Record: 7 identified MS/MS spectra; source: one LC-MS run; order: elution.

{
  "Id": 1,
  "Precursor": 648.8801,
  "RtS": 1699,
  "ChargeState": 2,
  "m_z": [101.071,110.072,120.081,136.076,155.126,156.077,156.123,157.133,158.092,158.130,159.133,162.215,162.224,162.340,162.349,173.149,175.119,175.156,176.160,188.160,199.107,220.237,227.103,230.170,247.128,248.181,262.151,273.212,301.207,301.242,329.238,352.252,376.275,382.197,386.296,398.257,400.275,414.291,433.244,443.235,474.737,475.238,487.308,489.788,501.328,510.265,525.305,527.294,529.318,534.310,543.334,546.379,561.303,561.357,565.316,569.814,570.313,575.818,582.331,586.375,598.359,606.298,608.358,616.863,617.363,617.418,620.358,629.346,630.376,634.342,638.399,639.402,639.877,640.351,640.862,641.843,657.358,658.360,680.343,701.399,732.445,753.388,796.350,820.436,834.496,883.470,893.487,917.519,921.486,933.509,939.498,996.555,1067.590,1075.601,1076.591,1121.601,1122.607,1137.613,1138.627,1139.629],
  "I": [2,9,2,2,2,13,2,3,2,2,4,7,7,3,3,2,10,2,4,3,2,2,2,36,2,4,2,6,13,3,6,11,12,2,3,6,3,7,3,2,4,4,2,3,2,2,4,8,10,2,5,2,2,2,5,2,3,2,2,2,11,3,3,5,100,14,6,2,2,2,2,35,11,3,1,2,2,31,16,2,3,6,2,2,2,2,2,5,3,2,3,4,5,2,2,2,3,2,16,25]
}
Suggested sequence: [+229.1629]-AIEDAGLK[+229.1629] and a sodium ion in place of a proton (+21.982 Da), position not fixed by the fragments
Confidence in the match: 0.90
Peak labels: 230.170 tag ion; 273.212 a1; 301.207 b1; 376.275 y1; 386.296 a2; 414.291 b2; 546.379 y3; 565.316 b3; 617.418 y4; 639.877 precursor-H2O++; 680.343 b4; 732.445 y5; 883.470 y6; 893.487 a7; 921.486 b7; 996.555 y7

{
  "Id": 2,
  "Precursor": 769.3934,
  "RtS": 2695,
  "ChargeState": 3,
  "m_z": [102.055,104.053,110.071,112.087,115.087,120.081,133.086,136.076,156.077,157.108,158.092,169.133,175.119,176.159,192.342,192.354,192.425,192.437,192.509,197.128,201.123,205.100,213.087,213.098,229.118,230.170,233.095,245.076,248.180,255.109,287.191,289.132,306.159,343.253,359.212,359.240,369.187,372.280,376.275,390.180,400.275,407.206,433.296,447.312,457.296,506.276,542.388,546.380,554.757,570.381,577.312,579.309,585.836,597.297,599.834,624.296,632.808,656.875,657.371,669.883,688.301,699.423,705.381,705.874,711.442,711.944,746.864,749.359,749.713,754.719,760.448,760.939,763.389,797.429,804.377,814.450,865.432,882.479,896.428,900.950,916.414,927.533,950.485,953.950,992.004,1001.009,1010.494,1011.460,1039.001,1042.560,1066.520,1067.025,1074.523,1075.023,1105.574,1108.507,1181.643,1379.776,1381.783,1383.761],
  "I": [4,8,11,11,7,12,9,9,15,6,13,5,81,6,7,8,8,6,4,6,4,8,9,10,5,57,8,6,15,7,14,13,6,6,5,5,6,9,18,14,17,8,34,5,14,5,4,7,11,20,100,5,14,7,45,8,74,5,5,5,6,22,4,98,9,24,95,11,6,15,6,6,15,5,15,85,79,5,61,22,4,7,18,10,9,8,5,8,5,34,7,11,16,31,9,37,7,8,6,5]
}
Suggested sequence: [+229.1629]-GLGIEDLDRPDFGDAVTMR
Confidence in the match: 0.99
Specificity: one end was not made by the enzyme
Residues the ladder does not order: G13-D14
Peak labels: 102.055 immonium E; 104.053 immonium M; 112.087 immonium R-NH3; 120.081 immonium F; 157.108 y1-H2O; 158.092 y1-NH3; 175.119 y1; 201.123 int VT; 205.100 int TM-CO; 213.087 int PD; 229.118 int DL; 230.170 tag ion; 233.095 int TM; 245.076 int ED; 287.191 b1; 289.132 y2-NH3; 306.159 y2; 369.187 int DRP; 372.280 a2; 390.180 y3-NH3; 400.275 b2; 407.206 y3; 457.296 b3; 506.276 y4; 542.388 a4; 554.757 y10++; 570.381 b4; 577.312 y5; 599.834 b9++; 624.296 y11-NH3++; 632.808 y11++; 699.423 b5; 705.874 b11++; 746.864 y13++; 749.359 y7; 763.389 precursor-H2O+++; 804.377 y14++; 814.450 b6; 865.432 b14++; 896.428 y8; 900.950 b15++; 927.533 b7; 950.485 b16++; 953.950 y17++; 992.004 b17-H2O++; 1001.009 b17++; 1010.494 y18++; 1011.460 y9; 1042.560 b8; 1066.520 b18++; 1067.025 b18++ isotope; 1108.507 y10; 1181.643 b9-NH3

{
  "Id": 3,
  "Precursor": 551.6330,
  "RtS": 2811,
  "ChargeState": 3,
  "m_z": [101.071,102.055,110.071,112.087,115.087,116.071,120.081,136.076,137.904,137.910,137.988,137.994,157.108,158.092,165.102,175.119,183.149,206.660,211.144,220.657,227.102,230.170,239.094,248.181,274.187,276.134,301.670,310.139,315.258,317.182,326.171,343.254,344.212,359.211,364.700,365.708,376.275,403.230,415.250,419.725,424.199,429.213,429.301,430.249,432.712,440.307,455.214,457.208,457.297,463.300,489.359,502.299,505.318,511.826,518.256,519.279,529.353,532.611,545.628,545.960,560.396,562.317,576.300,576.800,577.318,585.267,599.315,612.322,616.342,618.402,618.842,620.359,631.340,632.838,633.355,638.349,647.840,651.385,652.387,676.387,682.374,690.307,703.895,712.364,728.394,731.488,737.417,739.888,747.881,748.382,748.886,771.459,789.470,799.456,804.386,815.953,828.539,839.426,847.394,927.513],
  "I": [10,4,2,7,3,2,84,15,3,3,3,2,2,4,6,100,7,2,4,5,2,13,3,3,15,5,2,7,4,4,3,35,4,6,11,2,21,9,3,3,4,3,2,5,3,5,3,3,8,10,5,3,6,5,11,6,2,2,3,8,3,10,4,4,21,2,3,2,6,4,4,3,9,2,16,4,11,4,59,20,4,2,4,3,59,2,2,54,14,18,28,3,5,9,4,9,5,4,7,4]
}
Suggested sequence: [+229.1629]-EAFVLPENIVDR plus a sodium ion in place of a proton (+21.982 Da), site not determined
Confidence in the match: 0.90
Peak labels: 102.055 immonium E; 112.087 immonium R-NH3; 120.081 immonium F; 157.108 y1-H2O; 158.092 y1-NH3; 175.119 y1; 230.170 tag ion; 359.211 b1; 424.199 y7-NH3++; 430.249 b2; 432.712 y7++; 502.299 y4; 545.628 precursor-H2O+++; 545.960 precursor-NH3+++; 577.318 b3; 599.315 y5-NH3; 612.322 y10++; 616.342 y5; 647.840 y11++; 676.387 b4; 690.307 int PE[+21.9819]NIVD; 771.459 b5-H2O; 789.470 b5; 847.394 y7-NH3

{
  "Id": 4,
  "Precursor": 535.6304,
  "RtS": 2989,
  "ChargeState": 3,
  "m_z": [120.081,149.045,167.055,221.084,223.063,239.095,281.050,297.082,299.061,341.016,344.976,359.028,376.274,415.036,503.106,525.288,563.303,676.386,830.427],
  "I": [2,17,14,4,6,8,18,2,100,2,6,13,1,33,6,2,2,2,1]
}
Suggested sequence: [+229.1629]-FADLVSAFGVGHR
Confidence in the match: 0.90
Specificity: one end was not made by the enzyme
Residues the ladder does not order: F1-D3, S6-F8, G9-R13
Peak labels: 120.081 immonium F; 525.288 y5; 563.303 b3; 676.386 b4; 830.427 y8

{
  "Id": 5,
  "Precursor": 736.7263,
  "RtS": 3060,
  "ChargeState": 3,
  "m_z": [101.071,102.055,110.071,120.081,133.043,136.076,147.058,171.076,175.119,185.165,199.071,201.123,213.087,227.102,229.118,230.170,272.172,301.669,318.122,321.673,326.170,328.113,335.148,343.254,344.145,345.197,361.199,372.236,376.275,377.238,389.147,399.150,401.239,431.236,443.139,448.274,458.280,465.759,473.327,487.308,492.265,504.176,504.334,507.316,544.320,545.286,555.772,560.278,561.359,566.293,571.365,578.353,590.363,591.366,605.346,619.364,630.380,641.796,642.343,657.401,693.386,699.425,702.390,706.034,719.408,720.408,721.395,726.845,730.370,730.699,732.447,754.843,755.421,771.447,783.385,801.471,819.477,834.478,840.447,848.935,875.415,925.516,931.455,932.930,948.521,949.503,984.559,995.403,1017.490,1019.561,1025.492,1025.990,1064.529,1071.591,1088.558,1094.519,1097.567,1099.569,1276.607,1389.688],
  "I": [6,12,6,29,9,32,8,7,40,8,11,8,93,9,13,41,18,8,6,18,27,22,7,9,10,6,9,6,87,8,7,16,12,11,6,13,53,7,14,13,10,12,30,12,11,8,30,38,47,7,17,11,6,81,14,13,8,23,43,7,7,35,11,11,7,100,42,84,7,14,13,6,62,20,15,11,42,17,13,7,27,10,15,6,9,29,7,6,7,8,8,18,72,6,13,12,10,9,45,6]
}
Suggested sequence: [+229.1629]-FAIC[+57.0215]LDDPDLVESQK[+229.1629]
Confidence in the match: 0.99
Specificity: one end was not made by the enzyme
Residues the ladder does not order: P8-D9
Peak labels: 101.071 immonium Q; 102.055 immonium E; 120.081 immonium F; 133.043 immonium C(cam); 230.170 tag ion; 326.170 int PDL; 328.113 int DDP; 344.145 int LDD; 376.275 y1; 377.238 b1; 389.147 int C[+57.0215]LD; 401.239 y5-H2O++; 443.139 int DDPD; 448.274 b2; 487.308 y2-NH3; 504.176 int C[+57.0215]LDD; 504.334 y2; 561.359 b3; 591.366 y3; 720.408 y4; 721.395 b4; 801.471 y5-H2O; 819.477 y5; 834.478 b5; 949.503 b6; 1064.529 b7; 1276.607 b9; 1389.688 b10

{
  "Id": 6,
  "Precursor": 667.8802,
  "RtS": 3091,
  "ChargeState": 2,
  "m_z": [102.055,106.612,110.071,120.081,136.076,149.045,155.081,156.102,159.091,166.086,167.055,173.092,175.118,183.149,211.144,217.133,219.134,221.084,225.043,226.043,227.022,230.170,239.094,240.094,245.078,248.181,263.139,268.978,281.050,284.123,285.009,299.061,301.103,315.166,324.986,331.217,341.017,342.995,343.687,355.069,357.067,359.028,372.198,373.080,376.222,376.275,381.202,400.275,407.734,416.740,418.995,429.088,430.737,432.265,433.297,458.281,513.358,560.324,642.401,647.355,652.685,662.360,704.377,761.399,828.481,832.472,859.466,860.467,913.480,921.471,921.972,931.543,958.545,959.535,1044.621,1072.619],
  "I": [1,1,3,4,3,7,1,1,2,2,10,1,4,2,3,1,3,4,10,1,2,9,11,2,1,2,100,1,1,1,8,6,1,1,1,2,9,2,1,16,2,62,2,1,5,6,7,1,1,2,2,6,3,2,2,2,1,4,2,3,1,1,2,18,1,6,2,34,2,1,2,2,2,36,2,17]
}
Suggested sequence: [+229.1629]-TTQSGGVVLPF
Confidence in the match: 0.99
Specificity: one end was not made by the enzyme
Residues the ladder does not order: none
Peak labels: 120.081 immonium F; 166.086 y1; 183.149 int LP-CO; 211.144 int LP; 230.170 tag ion; 263.139 y2; 331.217 b1; 376.222 y3; 432.265 b2; 560.324 b3; 647.355 b4; 704.377 b5; 761.399 b6; 832.472 a7; 860.467 b7; 931.543 a8; 959.535 b8; 1044.621 a9; 1072.619 b9

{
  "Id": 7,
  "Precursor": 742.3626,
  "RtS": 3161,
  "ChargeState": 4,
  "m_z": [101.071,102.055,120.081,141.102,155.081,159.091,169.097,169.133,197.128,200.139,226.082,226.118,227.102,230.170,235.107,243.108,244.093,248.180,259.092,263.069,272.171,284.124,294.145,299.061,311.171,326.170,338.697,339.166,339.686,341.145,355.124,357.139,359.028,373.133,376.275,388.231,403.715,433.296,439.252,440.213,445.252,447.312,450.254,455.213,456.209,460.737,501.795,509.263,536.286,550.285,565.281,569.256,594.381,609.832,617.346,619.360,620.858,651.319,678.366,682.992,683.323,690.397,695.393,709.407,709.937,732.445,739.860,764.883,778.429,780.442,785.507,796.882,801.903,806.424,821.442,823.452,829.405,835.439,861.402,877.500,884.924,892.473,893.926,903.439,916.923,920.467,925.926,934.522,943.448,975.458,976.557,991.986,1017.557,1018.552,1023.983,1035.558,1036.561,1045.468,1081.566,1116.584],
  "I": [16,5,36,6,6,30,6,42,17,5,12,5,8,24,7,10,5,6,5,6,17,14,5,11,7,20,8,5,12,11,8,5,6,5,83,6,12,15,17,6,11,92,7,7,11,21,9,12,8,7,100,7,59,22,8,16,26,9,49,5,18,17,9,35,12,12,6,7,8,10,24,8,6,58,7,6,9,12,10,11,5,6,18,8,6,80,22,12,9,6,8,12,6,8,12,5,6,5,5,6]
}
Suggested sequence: [+229.1629]-GYDLQNPVEENIFDM[+15.9949]GPADFAK[+229.1629] and a sodium ion in place of a proton (+21.982 Da), position not fixed by the fragments
Confidence in the match: 0.90
Peak labels: 101.071 immonium Q; 102.055 immonium E; 120.081 immonium F; 141.102 int PA-CO; 155.081 int GP; 169.097 int PA; 169.133 int PV-CO; 197.128 int PV; 226.082 int EN-H2O; 226.118 int GPA; 230.170 tag ion; 243.108 int QN; 244.093 int EN; 259.092 int EE; 284.124 int PAD; 311.171 int NPV; 326.170 int PVE; 341.145 int GPAD; 355.124 int EEN-H2O; 373.133 int EEN; 376.275 y1; 439.252 y6++; 440.213 int NPVE; 447.312 y2; 450.254 b2; 455.213 int PVEE; 565.281 b3; 569.256 int PVEEN; 594.381 y3; 651.319 y10-CH4SO++; 678.366 b4; 683.323 y10++; 709.407 y4; 739.860 y11++; 764.883 y12-CH4SO++; 778.429 a5; 780.442 y5; 796.882 y12++; 806.424 b5; 829.405 y13-CH4SO++; 861.402 y13++; 877.500 y6; 892.473 a6; 893.926 y14-CH4SO++; 903.439 b6-NH3; 916.923 y14-H2O++; 920.467 b6; 925.926 y14++; 934.522 y7; 975.458 y15++; 991.986 y16-CH4SO++; 1017.557 y8-CH4SO; 1023.983 y16++; 1116.584 b8

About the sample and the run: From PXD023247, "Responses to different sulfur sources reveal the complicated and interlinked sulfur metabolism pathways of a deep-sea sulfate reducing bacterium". The sample comes from Oceanidesulfovibrio marinus. A sulfate-reducing bacterium isolated from deep-sea cold seep sediment was grown in sulfate-reducing medium with different added sulfur sources (sulfate, thiosulfate, sulfite, sulfide) or incubated in situ at a cold seep versus the laboratory, and its proteome was compared by TMT-labelled quantitative proteomics. The runs are high-pH reverse-phase fractions of a pooled TMT-labelled peptide mixture. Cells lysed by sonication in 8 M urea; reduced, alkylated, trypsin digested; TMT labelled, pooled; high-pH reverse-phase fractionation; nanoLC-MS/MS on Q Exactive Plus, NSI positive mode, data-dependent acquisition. Sample details: run type: fraction series; strain: CS1; material: cells. Proteolytic enzyme: trypsin. Which instrument and fragmentation? Q Exactive Plus and HCD.